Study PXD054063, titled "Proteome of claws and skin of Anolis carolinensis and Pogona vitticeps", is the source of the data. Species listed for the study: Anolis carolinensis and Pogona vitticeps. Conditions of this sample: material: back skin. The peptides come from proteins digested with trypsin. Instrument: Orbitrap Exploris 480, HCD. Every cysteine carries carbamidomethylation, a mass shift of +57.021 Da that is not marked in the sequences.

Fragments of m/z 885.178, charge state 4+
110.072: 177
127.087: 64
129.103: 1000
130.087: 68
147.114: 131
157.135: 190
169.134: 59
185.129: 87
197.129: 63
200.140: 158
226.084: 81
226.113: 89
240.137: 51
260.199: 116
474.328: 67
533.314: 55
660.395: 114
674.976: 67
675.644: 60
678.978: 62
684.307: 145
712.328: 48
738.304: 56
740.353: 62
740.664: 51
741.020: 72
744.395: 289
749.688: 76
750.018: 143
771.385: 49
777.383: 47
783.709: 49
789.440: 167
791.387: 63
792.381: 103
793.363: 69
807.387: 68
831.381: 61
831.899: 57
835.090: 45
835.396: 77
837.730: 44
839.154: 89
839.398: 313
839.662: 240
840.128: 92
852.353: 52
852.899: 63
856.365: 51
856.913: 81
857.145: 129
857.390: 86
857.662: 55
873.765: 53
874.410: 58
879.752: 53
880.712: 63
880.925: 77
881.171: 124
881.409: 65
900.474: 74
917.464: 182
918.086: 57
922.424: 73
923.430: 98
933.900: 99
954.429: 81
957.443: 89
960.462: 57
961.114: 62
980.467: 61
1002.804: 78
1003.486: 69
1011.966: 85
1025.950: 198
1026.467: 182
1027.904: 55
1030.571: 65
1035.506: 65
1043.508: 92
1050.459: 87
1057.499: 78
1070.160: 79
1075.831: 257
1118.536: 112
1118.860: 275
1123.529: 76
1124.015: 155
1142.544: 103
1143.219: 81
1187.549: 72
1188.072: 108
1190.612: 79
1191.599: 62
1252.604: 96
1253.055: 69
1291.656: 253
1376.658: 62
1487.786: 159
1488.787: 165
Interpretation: LAKGYEEMLEKCCATEHPVTCLQEGETLLK (prob. 99%)
Modifications: only the fixed ones
Calculated monoisotopic mass: 3536.6659 Da
Explained intensity: 48%
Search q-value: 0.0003
From protein: Alpha-fetoprotein-like (LOC110089918, A0A6J0V7Y0)
Location: 376-405
Protein's organism: Pogona vitticeps
Neutral mass: 3536.683 Da
Ions assigned: 147.114 -> y(1); 260.199 -> y(2); 474.328 -> y(4); 660.395 -> y(6); 789.440 -> y(7); 1030.571 -> y(9); 1190.612 -> y(10); 1291.656 -> y(11); 1487.786 -> y(13); 744.395 -> y(13)^2; 1043.508 -> y(18)^2; 1123.529 -> y(19)^2; 1187.549 -> y(20)^2; 1075.831 -> y(27)^3; 1118.536 -> y(28)^3; 185.129 -> b(2); 533.314 -> b(5); 791.387 -> b(7); 922.424 -> b(8); 1035.506 -> b(9); 957.443 -> b(16)^2; 1025.950 -> b(17)^2; 684.307 -> b(17)^3; 1124.015 -> b(19)^2; 749.688 -> b(19)^3; 874.410 -> b(22)^3; 129.103 -> y(1)-H2O; 130.087 -> y(1)-NH3; 900.474 -> y(8)-NH3; 157.135 -> a(2); 880.925 -> precursor-NH3^4; 110.072 -> immonium H; 750.018 -> b(19)^3 M+1; 881.171 -> precursor-NH3^4 M+1; 1488.787 -> y(13) M+1